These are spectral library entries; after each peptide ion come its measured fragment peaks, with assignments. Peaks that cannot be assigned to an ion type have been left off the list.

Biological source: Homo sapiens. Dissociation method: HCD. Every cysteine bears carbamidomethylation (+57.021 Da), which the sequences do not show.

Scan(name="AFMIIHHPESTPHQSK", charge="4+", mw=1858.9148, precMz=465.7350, peakList={120.081: (100, "F immonium"), 191.118: (84, "a2"), 217.137: (51, "int(MI-CO)"), 1010.488: (48, "y9"), 596.314: (29, "y5"), 110.071: (27, "H immonium"), 219.113: (26, "b2"), 574.276: (24, "y10++"), 275.124: (22, "int(HH)"), 505.748: (21, "y9++"), 388.208: (21, "int(IHH)"), 642.806: (18, "y11++"), 251.150: (17, "int(IH)"), 699.348: (16, "y12++"), 784.391: (15, "y7"), 251.121: (12, "int(FM-CO)"), 298.660: (12, "y5++"), 565.272: (12, "y10-H2O++"), 245.131: (11, "int(MI)"), 756.393: (11, "y13++ M+1"), 235.119: (11, "int(HP)"), 755.891: (11, "y13++"), 364.234: (10, "int(IIH)"), 199.180: (9, "int(II-CO)"), 504.262: (9, "y13+++"), 547.943: (8, "y14+++"), 499.260: (8, "y4"), 234.145: (8, "y2"), 501.293: (7, "int(IIHH)"), 913.436: (7, "y8"), 362.202: (7, "y3"), 247.129: (7, "int(HH-CO)"), 1147.551: (7, "y10"), 199.107: (7, "int(TP)"), 227.102: (6, "int(PE)"), 279.116: (6, "int(FM)"), 344.190: (6, "y3-H2O"), 129.102: (6, "y1-H2O"), 345.174: (6, "y3-NH3"), 495.274: (5, "int(MIIH)"), 428.875: (5, "y11+++"), 337.501: (5, "y9+++"), 350.153: (5, "b3"), 496.743: (4, "y9-H2O++"), 363.174: (4, "int(PHQ)"), 147.113: (4, "y1"), 578.305: (3, "y5-H2O"), 448.217: (3, "y8-H2O++"), 697.361: (3, "y6"), 501.222: (3, "int(HHPE)"), 383.189: (3, "y10+++"), 266.124: (3, "int(HQ)"), 223.155: (2, "int(IH-CO)"), 314.134: (2, "int(PES)"), 649.292: (2, "int(PESTPH)"), 766.379: (2, "y7-H2O"), 633.804: (2, "y11-H2O++"), 207.124: (2, "int(HP-CO)"), 130.086: (2, "y1-NH3"), 1129.535: (2, "y10-H2O"), 227.175: (1, "int(II)"), 690.344: (1, "y12-H2O++")})
Probability correct: 99%

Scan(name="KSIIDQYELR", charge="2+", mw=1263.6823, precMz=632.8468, peakList={1136.592: (100, "y9"), 823.393: (84, "y6"), 936.476: (82, "y7"), 708.366: (51, "y5"), 1049.560: (47, "y8"), 288.202: (36, "y2"), 624.339: (25, "p-NH3++"), 175.119: (19, "y1"), 216.134: (13, "b2"), 329.216: (12, "b3"), 623.842: (12, "p-H2O++"), 580.307: (11, "y4"), 557.329: (11, "b5"), 173.128: (9, "int(SI-CO)"), 198.123: (9, "b2-H2O"), 414.306: (9, "a4"), 311.207: (9, "b3-H2O"), 977.489: (9, "b8"), 442.301: (9, "b4"), 201.123: (8, "int(SI)"), 199.107: (7, "b2-NH3"), 1119.584: (7, "y9-H2O M+1"), 1118.573: (6, "y9-H2O"), 417.245: (6, "y3"), 690.357: (6, "y5-H2O"), 199.180: (6, "int(II-CO)"), 691.346: (5, "y5-NH3"), 136.075: (4, "Y immonium"), 424.291: (4, "b4-H2O"), 312.189: (4, "b3-NH3"), 183.112: (4, "int(SI-H2O)"), 536.196: (2, "int(DQYE)"), 301.224: (2, "a3"), 271.175: (2, "y2-NH3"), 227.174: (2, "int(II)"), 244.091: (2, "int(DQ)"), 848.449: (2, "b7"), 806.370: (2, "y6-NH3"), 158.092: (2, "y1-NH3"), 314.206: (1, "int(SII)"), 919.450: (1, "y7-NH3"), 293.113: (1, "int(YE)"), 540.303: (1, "b5-NH3"), 563.286: (1, "y4-NH3"), 685.390: (1, "b6")})
Probability correct: 99%

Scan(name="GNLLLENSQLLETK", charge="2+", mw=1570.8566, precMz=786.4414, peakList={285.157: (100, "b3"), 1174.637: (67, "y10"), 172.073: (61, "b2"), 1061.553: (52, "y9"), 932.510: (30, "y8"), 398.242: (23, "b4"), 248.162: (21, "y2"), 257.162: (20, "a3"), 490.290: (18, "y4"), 359.194: (18, "y3-H2O"), 1287.722: (18, "y11"), 377.204: (15, "y3"), 370.247: (14, "a4"), 818.468: (14, "y7"), 603.374: (12, "y5"), 199.182: (12, "int(LL-CO)"), 381.215: (11, "b4-NH3"), 1044.532: (10, "y9-NH3"), 1043.539: (9, "y9-H2O"), 227.176: (9, "int(LL)"), 147.114: (9, "y1"), 1157.620: (7, "y10-NH3"), 494.302: (7, "b5-NH3"), 155.046: (7, "b2-NH3"), 731.428: (7, "y6"), 129.103: (6, "y1-H2O"), 1156.619: (6, "y10-H2O"), 511.328: (6, "b5"), 915.480: (6, "y8-NH3"), 483.330: (6, "a5"), 243.135: (5, "int(LE)"), 443.226: (4, "int(NSQL)"), 130.087: (4, "y1-NH3"), 330.143: (4, "int(NSQ)"), 230.151: (3, "y2-H2O"), 914.492: (3, "y8-H2O"), 1270.698: (3, "y11-NH3"), 623.339: (2, "b6-NH3"), 268.131: (2, "b3-NH3"), 714.408: (2, "y6-NH3"), 329.185: (2, "int(SQL)"), 228.135: (2, "int(NL)"), 215.141: (1, "int(LE-CO)"), 267.147: (1, "b3-H2O"), 200.140: (1, "int(NL-CO)"), 341.221: (1, "int(NLL)"), 713.424: (1, "y6-H2O"), 357.178: (1, "int(LEN)"), 823.430: (1, "b8-H2O"), 216.099: (1, "int(SQ)")})
Probability correct: 99%

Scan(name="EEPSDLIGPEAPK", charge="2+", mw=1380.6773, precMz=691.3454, peakList={598.320: (100, "y6"), 562.305: (77, "y11++"), 300.119: (52, "int(PSD)"), 244.166: (52, "y2"), 711.403: (44, "y7"), 1123.590: (37, "y11"), 413.203: (37, "int(PSDL)"), 231.098: (35, "a2"), 1026.548: (31, "y10"), 147.113: (24, "y1"), 939.509: (24, "y9"), 129.102: (20, "y1-H2O"), 259.092: (20, "b2"), 540.193: (18, "b5-H2O"), 541.295: (18, "y5"), 241.082: (18, "b2-H2O"), 102.056: (17, "a1"), 526.289: (16, "int(PSDLI)"), 185.092: (14, "int(PS)"), 157.097: (14, "int(PS-CO)"), 824.484: (13, "y8"), 282.106: (13, "int(PSD-H2O)"), 315.202: (12, "y3"), 130.087: (8, "y1-NH3"), 226.154: (7, "y2-H2O"), 355.162: (5, "int(GPEA)"), 167.082: (4, "int(PS-H2O)")})
Probability correct: 99%

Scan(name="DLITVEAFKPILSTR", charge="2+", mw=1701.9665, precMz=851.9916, peakList={1161.662: (100, "y10"), 686.419: (91, "y6"), 1032.622: (71, "y9"), 1361.780: (63, "y12"), 229.118: (59, "b2"), 201.123: (50, "a2"), 425.239: (47, "b4-H2O"), 1260.731: (42, "y11"), 814.514: (40, "y7"), 681.393: (37, "y12++"), 443.250: (33, "b4"), 342.202: (30, "b3"), 524.307: (28, "b5-H2O"), 120.081: (26, "F immonium"), 737.935: (21, "y13++"), 581.336: (15, "y10++"), 630.868: (14, "y11++"), 175.119: (10, "y1"), 215.139: (10, "int(IT)"), 330.167: (10, "int(TVE)"), 671.362: (9, "b6"), 742.401: (8, "b7"), 183.149: (8, "int(PI-CO)"), 724.385: (7, "b7-H2O"), 589.370: (7, "y5"), 276.170: (7, "y2"), 401.203: (7, "int(TVEA)"), 197.128: (7, "int(IT-H2O)"), 476.280: (6, "y4"), 363.197: (6, "y3"), 542.319: (5, "b5"), 1143.650: (5, "y10-H2O"), 794.474: (5, "y14++"), 1144.638: (5, "y10-NH3"), 300.154: (5, "int(VEA)"), 211.144: (5, "int(PI)"), 219.113: (4, "int(AF)"), 516.816: (4, "y9++"), 1343.764: (4, "y12-H2O"), 314.206: (4, "a3"), 191.117: (4, "int(AF-CO)")})
Probability correct: 99%